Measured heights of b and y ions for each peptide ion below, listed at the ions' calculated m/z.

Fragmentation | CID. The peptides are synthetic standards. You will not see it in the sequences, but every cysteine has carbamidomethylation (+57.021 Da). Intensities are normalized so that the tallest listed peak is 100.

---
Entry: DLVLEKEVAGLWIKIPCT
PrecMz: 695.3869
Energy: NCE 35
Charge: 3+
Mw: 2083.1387
ms2:
  - [1594.920, 1, "b14"]
  - [1466.825, 1, "b13"]
  - [1386.745, 1, "y12"]
  - [1353.741, 1, "b12"]
  - [1257.702, 1, "y11"]
  - [1167.662, 7, "b11"]
  - [1158.634, 1, "y10"]
  - [1087.597, 1, "y9"]
  - [1054.578, 3, "b10"]
  - [1030.575, 1, "y8"]
  - [997.556, 2, "b9"]
  - [985.063, 1, "y17++"]
  - [983.048, 28, "b17++"]
  - [928.521, 1, "y16++"]
  - [926.519, 2, "b8"]
  - [917.491, 8, "y7"]
  - [903.032, 3, "b16++"]
  - [878.987, 3, "y15++"]
  - [854.506, 100, "b15++"]
  - [827.451, 1, "b7"]
  - [822.445, 1, "y14++"]
  - [797.964, 2, "b14++"]
  - [733.916, 10, "b13++"]
  - [731.412, 15, "y6"]
  - [698.408, 1, "b6"]
  - [677.374, 18, "b12++"]
  - [629.355, 1, "y11++"]
  - [618.328, 12, "y5"]
  - [584.335, 5, "b11++"]
  - [579.821, 1, "y10++"]
  - [570.313, 3, "b5"]
  - [544.302, 1, "y9++"]
  - [527.793, 1, "b10++"]
  - [515.791, 1, "y8++"]
  - [499.282, 1, "b9++"]
  - [490.233, 3, "y4"]
  - [459.249, 4, "y7++"]
  - [441.271, 1, "b4"]
  - [414.229, 1, "b7++"]
  - [377.149, 23, "y3"]
  - [366.210, 1, "y6++"]
  - [328.187, 1, "b3"]
  - [309.668, 1, "y5++"]
  - [280.096, 1, "y2"]
  - [229.118, 1, "b2"]

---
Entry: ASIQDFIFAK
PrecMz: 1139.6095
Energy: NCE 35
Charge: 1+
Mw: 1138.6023
ms2:
  - [1068.572, 6, "y9"]
  - [993.504, 23, "b9"]
  - [981.540, 21, "y8"]
  - [922.467, 28, "b8"]
  - [868.456, 22, "y7"]
  - [775.398, 32, "b7"]
  - [740.398, 44, "y6"]
  - [662.314, 30, "b6"]
  - [625.371, 100, "y5"]
  - [515.246, 12, "b5"]
  - [478.302, 42, "y4"]
  - [400.219, 5, "b4"]
  - [365.218, 26, "y3"]

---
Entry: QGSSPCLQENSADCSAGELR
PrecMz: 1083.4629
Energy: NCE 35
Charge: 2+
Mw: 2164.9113
ms2:
  - [1991.807, 1, "b19"]
  - [1980.839, 1, "y18"]
  - [1893.807, 1, "y17"]
  - [1878.723, 1, "b18"]
  - [1806.775, 8, "y16"]
  - [1749.680, 1, "b17"]
  - [1709.722, 2, "y15"]
  - [1692.659, 1, "b16"]
  - [1621.622, 1, "b15"]
  - [1549.691, 9, "y14"]
  - [1534.590, 1, "b14"]
  - [1436.607, 23, "y13"]
  - [1374.559, 8, "b13"]
  - [1308.548, 35, "y12"]
  - [1259.532, 2, "b12"]
  - [1188.495, 1, "b11"]
  - [1179.506, 30, "y11"]
  - [1101.463, 1, "b10"]
  - [1065.463, 28, "y10"]
  - [1019.434, 4, "y19++"]
  - [990.923, 3, "y18++"]
  - [987.420, 3, "b9"]
  - [978.431, 17, "y9"]
  - [947.407, 19, "y17++"]
  - [907.394, 28, "y8"]
  - [903.891, 100, "y16++"]
  - [858.377, 2, "b8"]
  - [855.365, 1, "y15++"]
  - [792.367, 38, "y7"]
  - [775.349, 1, "y14++"]
  - [730.319, 2, "b7"]
  - [718.807, 1, "y13++"]
  - [632.336, 12, "y6"]
  - [617.235, 1, "b6"]
  - [590.257, 1, "y11++"]
  - [545.304, 8, "y5"]
  - [533.235, 1, "y10++"]
  - [474.267, 12, "y4"]
  - [457.204, 4, "b5"]
  - [417.246, 2, "y3"]
  - [360.151, 1, "b4"]

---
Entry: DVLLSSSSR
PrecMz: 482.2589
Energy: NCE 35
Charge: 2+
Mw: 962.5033
ms2:
  - [789.399, 1, "b8"]
  - [749.415, 68, "y7"]
  - [702.367, 3, "b7"]
  - [636.331, 68, "y6"]
  - [615.335, 6, "b6"]
  - [528.303, 20, "b5"]
  - [523.247, 100, "y5"]
  - [441.271, 66, "b4"]
  - [436.215, 29, "y4"]
  - [424.745, 1, "y8++"]
  - [375.211, 25, "y7++"]
  - [349.183, 12, "y3"]
  - [328.187, 52, "b3"]
  - [318.669, 1, "y6++"]
  - [262.151, 6, "y2"]
  - [262.127, 6, "y5++"]
  - [215.103, 34, "b2"]
  - [175.119, 1, "y1"]

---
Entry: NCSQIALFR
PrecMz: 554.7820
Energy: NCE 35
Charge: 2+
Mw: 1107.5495
ms2:
  - [994.514, 1, "y8"]
  - [934.445, 7, "b8"]
  - [834.483, 100, "y7"]
  - [787.377, 14, "b7"]
  - [747.451, 31, "y6"]
  - [674.293, 12, "b6"]
  - [619.393, 33, "y5"]
  - [603.255, 22, "b5"]
  - [506.309, 58, "y4"]
  - [497.761, 22, "y8++"]
  - [490.171, 11, "b4"]
  - [435.271, 31, "y3"]
  - [417.745, 1, "y7++"]
  - [374.229, 1, "y6++"]
  - [362.113, 5, "b3"]
  - [322.187, 37, "y2"]
  - [310.200, 3, "y5++"]
  - [275.081, 39, "b2"]
  - [175.119, 4, "y1"]

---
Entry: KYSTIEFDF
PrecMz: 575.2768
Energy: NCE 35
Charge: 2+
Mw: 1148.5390
ms2:
  - [1021.451, 1, "y8"]
  - [984.467, 100, "b8"]
  - [869.440, 81, "b7"]
  - [858.388, 7, "y7"]
  - [771.356, 8, "y6"]
  - [722.372, 84, "b6"]
  - [670.308, 8, "y5"]
  - [593.329, 84, "b5"]
  - [557.224, 94, "y4"]
  - [492.737, 41, "b8++"]
  - [480.245, 9, "b4"]
  - [435.224, 2, "b7++"]
  - [428.182, 43, "y3"]
  - [379.198, 7, "b3"]
  - [297.168, 1, "b5++"]
  - [292.166, 7, "b2"]
  - [281.113, 46, "y2"]
  - [166.086, 14, "y1"]

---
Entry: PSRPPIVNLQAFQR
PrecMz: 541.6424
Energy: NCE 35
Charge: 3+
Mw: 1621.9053
ms2:
  - [1320.742, 1, "b12"]
  - [1173.674, 1, "b11"]
  - [1102.637, 1, "b10"]
  - [1088.621, 1, "y9"]
  - [975.537, 6, "y8"]
  - [974.578, 6, "b9"]
  - [876.469, 15, "y7"]
  - [861.494, 19, "b8"]
  - [763.434, 17, "y13++"]
  - [762.426, 23, "y6"]
  - [747.451, 31, "b7"]
  - [724.904, 4, "b13++"]
  - [719.917, 4, "y12++"]
  - [660.875, 6, "b12++"]
  - [649.342, 89, "y5"]
  - [648.383, 24, "b6"]
  - [641.867, 8, "y11++"]
  - [593.341, 1, "y10++"]
  - [587.341, 38, "b11++"]
  - [551.822, 43, "b10++"]
  - [521.283, 100, "y4"]
  - [488.272, 92, "y8++"]
  - [487.793, 92, "b9++"]
  - [450.246, 42, "y3"]
  - [438.738, 10, "y7++"]
  - [438.246, 4, "b4"]
  - [431.251, 54, "b8++"]
  - [381.716, 15, "y6++"]
  - [374.229, 23, "b7++"]
  - [341.193, 6, "b3"]
  - [325.174, 8, "y5++"]
  - [324.695, 6, "b6++"]
  - [303.178, 8, "y2"]
  - [268.153, 3, "b5++"]
  - [261.145, 1, "y4++"]
  - [219.627, 2, "b4++"]
  - [185.092, 2, "b2"]
  - [175.119, 7, "y1"]
  - [171.100, 1, "b3++"]
  - [152.092, 1, "y2++"]

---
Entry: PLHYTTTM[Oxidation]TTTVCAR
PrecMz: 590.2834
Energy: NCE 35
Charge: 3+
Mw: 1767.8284
ms2:
  - [1258.577, 1, "y11"]
  - [1163.540, 1, "b10"]
  - [1062.492, 5, "b9"]
  - [961.445, 22, "b8"]
  - [955.434, 2, "y8"]
  - [814.409, 14, "b7"]
  - [808.398, 30, "y7"]
  - [797.866, 9, "b14++"]
  - [779.853, 9, "y13++"]
  - [762.347, 5, "b13++"]
  - [713.362, 6, "b6"]
  - [711.324, 6, "y12++"]
  - [707.350, 31, "y6"]
  - [682.332, 11, "b12++"]
  - [632.798, 13, "b11++"]
  - [629.792, 8, "y11++"]
  - [612.314, 11, "b5"]
  - [606.303, 84, "y5"]
  - [582.274, 100, "b10++"]
  - [579.268, 39, "y10++"]
  - [531.750, 47, "b9++"]
  - [528.744, 42, "y9++"]
  - [511.266, 12, "b4"]
  - [505.255, 71, "y4"]
  - [481.226, 39, "b8++"]
  - [478.220, 20, "y8++"]
  - [406.187, 31, "y3"]
  - [404.703, 8, "y7++"]
  - [357.184, 4, "b6++"]
  - [354.179, 9, "y6++"]
  - [348.203, 9, "b3"]
  - [303.655, 4, "y5++"]
  - [256.137, 1, "b4++"]
  - [253.131, 10, "y4++"]
  - [246.156, 3, "y2"]
  - [211.144, 4, "b2"]
  - [175.119, 6, "y1"]

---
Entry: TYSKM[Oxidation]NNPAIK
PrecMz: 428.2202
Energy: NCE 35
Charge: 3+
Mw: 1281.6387
ms2:
  - [1023.456, 1, "b9"]
  - [1018.535, 1, "y9"]
  - [952.419, 1, "b8"]
  - [931.503, 1, "y8"]
  - [855.367, 1, "b7"]
  - [803.408, 1, "y7"]
  - [741.324, 1, "b6"]
  - [656.373, 1, "y6"]
  - [627.281, 1, "b5"]
  - [591.303, 5, "y10++"]
  - [568.774, 1, "b10++"]
  - [542.330, 2, "y5"]
  - [512.232, 1, "b9++"]
  - [509.771, 100, "y9++"]
  - [480.245, 1, "b4"]
  - [466.255, 2, "y8++"]
  - [428.287, 1, "y4"]
  - [428.187, 1, "b7++"]
  - [402.208, 2, "y7++"]
  - [371.165, 1, "b6++"]
  - [352.150, 1, "b3"]
  - [331.234, 1, "y3"]
  - [328.690, 1, "y6++"]
  - [314.144, 1, "b5++"]
  - [271.668, 1, "y5++"]
  - [265.118, 9, "b2"]
  - [260.197, 1, "y2"]
  - [214.647, 1, "y4++"]
  - [166.121, 1, "y3++"]
  - [147.113, 1, "y1"]

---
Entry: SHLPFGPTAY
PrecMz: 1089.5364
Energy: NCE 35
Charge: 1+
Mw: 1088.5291
ms2:
  - [1002.504, 1, "y9"]
  - [908.462, 33, "b9"]
  - [865.445, 38, "y8"]
  - [837.425, 2, "b8"]
  - [752.361, 100, "y7"]
  - [736.378, 1, "b7"]
  - [655.309, 1, "y6"]
  - [639.325, 7, "b6"]
  - [582.303, 5, "b5"]
  - [508.240, 6, "y5"]
  - [451.219, 4, "y4"]
  - [435.235, 1, "b4"]
  - [354.166, 1, "y3"]
  - [338.182, 2, "b3"]

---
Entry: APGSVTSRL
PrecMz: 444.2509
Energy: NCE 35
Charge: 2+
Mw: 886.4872
ms2:
  - [816.457, 1, "y8"]
  - [756.400, 1, "b8"]
  - [719.405, 29, "y7"]
  - [662.383, 6, "y6"]
  - [600.299, 1, "b7"]
  - [575.351, 17, "y5"]
  - [513.267, 1, "b6"]
  - [476.283, 29, "y4"]
  - [412.219, 7, "b5"]
  - [408.732, 100, "y8++"]
  - [378.704, 12, "b8++"]
  - [375.235, 6, "y3"]
  - [360.206, 1, "y7++"]
  - [331.695, 1, "y6++"]
  - [313.151, 6, "b4"]
  - [288.203, 2, "y2"]
  - [288.179, 2, "y5++"]
  - [238.645, 1, "y4++"]
  - [226.119, 4, "b3"]
  - [169.097, 6, "b2"]
  - [132.102, 1, "y1"]

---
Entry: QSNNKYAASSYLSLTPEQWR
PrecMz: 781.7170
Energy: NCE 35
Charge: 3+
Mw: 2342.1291
ms2:
  - [1628.792, 1, "b15"]
  - [1466.727, 1, "y12"]
  - [1379.695, 1, "y11"]
  - [1327.628, 3, "b12"]
  - [1292.663, 2, "y10"]
  - [1214.544, 2, "b11"]
  - [1129.600, 5, "y9"]
  - [1085.016, 4, "b19++"]
  - [1064.526, 2, "y18++"]
  - [1051.480, 26, "b10"]
  - [1016.516, 25, "y8"]
  - [991.976, 5, "b18++"]
  - [964.448, 4, "b9"]
  - [950.484, 7, "y16++"]
  - [929.484, 13, "y7"]
  - [877.416, 6, "b8"]
  - [863.426, 1, "b16++"]
  - [816.400, 88, "y6"]
  - [814.899, 75, "b15++"]
  - [806.379, 41, "b7"]
  - [769.386, 3, "y13++"]
  - [764.376, 71, "b14++"]
  - [735.342, 3, "b6"]
  - [715.352, 100, "y5"]
  - [707.833, 11, "b13++"]
  - [664.318, 20, "b12++"]
  - [646.835, 2, "y10++"]
  - [618.299, 7, "y4"]
  - [607.775, 10, "b11++"]
  - [572.279, 3, "b5"]
  - [565.304, 4, "y9++"]
  - [526.244, 4, "b10++"]
  - [508.762, 4, "y8++"]
  - [489.257, 2, "y3"]
  - [482.728, 3, "b9++"]
  - [465.246, 1, "y7++"]
  - [444.184, 4, "b4"]
  - [439.212, 1, "b8++"]
  - [408.704, 5, "y6++"]
  - [368.175, 1, "b6++"]
  - [361.198, 4, "y2"]
  - [358.180, 1, "y5++"]
  - [330.141, 2, "b3"]
  - [309.653, 1, "y4++"]
  - [245.132, 1, "y3++"]